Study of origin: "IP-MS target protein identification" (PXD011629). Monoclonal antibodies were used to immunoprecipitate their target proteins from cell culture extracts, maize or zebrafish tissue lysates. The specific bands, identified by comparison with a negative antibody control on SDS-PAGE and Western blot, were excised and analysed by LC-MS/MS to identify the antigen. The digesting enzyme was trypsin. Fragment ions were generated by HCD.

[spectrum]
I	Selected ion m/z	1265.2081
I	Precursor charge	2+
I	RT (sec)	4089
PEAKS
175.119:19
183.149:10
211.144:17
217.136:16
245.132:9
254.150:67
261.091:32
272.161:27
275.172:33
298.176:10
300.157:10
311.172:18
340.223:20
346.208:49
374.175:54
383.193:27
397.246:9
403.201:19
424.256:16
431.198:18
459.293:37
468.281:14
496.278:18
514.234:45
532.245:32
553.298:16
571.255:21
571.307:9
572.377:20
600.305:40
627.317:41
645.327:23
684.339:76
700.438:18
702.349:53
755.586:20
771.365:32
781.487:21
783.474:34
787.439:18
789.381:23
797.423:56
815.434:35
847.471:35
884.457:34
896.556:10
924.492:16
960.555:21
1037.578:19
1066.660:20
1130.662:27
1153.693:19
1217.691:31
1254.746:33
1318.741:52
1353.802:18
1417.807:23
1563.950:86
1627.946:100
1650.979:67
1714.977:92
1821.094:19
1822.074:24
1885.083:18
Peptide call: GTLMELGISPIVTSGLIM(ox)QLLAGAK [almost certain]
Calculated monoisotopic mass: 2528.3958 Da
Precursor mass error: +2.3 ppm
Matched intensity: 81%
Neutral mass: 2528.402 Da
Residues whose order the peaks leave open: G1-L3, P10-I11, G15-L16, G23-K25
Peak labels:
| m/z | ion |
|---|---|
| 1627.946 | y16 |
| 1714.977 | y17 |
| 1563.950 | y16-CH4SO |
| 684.339 | b7-H2O |
| 1650.979 | y17-CH4SO |
| 254.150 | b3-H2O |
| 797.423 | b8-H2O |
| 374.175 | internal LME |
| 702.349 | b7 |
| 1318.741 | y13 |
| 346.208 | y4 |
| 514.234 | b5-H2O |
| 627.317 | b6-H2O |
| 459.293 | y5 |
| 847.471 | y8 |
| 815.434 | b8 |
| 783.474 | y8-CH4SO |
| 884.457 | b9-H2O |
| 1254.746 | y13-CH4SO |
| 275.172 | y3 |
| 261.091 | internal ME |
| 532.245 | b5 |
| 1217.691 | y12 |
| 1130.662 | y11 |
| 272.161 | b3 |
| 645.327 | b6 |
| 1417.807 | y14 |
| 960.555 | y9 |
| 572.377 | y6 |
| 1066.660 | y11-CH4SO |
| 403.201 | b4 |
| 1153.693 | y12-CH4SO |
| 1821.094 | y19-CH4SO |
| 1353.802 | y14-CH4SO |
| 787.439 | a8 |
| 1885.083 | y19 |
| 700.438 | y7 |
| 431.198 | internal MELG |
| 211.144 | internal PI |
| 217.136 | internal LM-CO |
| 896.556 | y9-CH4SO |
| 298.176 | internal ISP |
| 183.149 | internal PI-CO |
| 300.157 | internal ELG |
| 245.132 | internal LM |
| 397.246 | internal SPIV |